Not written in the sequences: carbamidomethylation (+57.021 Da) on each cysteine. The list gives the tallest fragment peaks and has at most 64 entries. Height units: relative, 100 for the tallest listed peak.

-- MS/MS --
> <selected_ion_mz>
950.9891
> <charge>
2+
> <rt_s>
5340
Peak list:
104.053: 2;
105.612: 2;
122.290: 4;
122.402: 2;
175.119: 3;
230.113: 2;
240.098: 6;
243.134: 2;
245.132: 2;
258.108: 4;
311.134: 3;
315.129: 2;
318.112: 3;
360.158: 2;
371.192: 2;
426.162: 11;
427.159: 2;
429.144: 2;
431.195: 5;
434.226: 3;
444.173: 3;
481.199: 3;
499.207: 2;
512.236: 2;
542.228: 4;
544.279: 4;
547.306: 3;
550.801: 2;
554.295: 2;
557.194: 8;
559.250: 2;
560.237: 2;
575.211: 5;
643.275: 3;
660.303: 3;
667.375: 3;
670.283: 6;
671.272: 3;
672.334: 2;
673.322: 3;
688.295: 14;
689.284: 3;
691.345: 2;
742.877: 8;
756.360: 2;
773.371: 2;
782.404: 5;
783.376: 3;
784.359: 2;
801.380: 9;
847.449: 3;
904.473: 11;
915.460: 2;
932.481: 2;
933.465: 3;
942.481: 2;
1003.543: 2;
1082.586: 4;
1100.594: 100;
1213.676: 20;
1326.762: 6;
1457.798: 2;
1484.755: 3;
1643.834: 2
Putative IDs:
#1 EQADMLLPVGGGSVIDTAK - very high, 99%
Modifications: none | Calculated monoisotopic mass: 1899.9612 Da | Precursor error: +1.3 ppm | Bonds covered: 10 of 18 | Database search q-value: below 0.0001 | Neutral mass: 1899.964 Da
Ion assignments:
- 434.226: y4
- 547.306: y5
- 847.449: y9
- 904.473: y10
- 1003.543: y11
- 1100.594: y12
- 550.801: y12(2+)
- 1213.676: y13
- 1326.762: y14
- 1457.798: y15
- 258.108: b2
- 444.173: b4
- 575.211: b5
- 688.295: b6
- 801.380: b7
- 1082.586: y12-H2O
- 240.098: b2-H2O
- 311.134: b3-H2O
- 426.162: b4-H2O
- 670.283: b6-H2O
- 671.272: b6-NH3
- 783.376: b7-H2O
- 784.359: b7-NH3
- 230.113: a2
- 660.303: a6
- 942.481: precursor-NH3(2+)
- 245.132: internal ML
- 315.129: internal QAD
- 318.112: internal ADM
- 360.158: internal DML
- 431.195: internal ADML
- 104.053: immonium M

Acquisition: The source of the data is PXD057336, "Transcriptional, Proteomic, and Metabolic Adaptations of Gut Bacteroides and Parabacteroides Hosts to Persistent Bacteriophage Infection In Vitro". Protease: trypsin. The mass spectrometer used was Orbitrap Exploris 480, with HCD as the fragmentation method.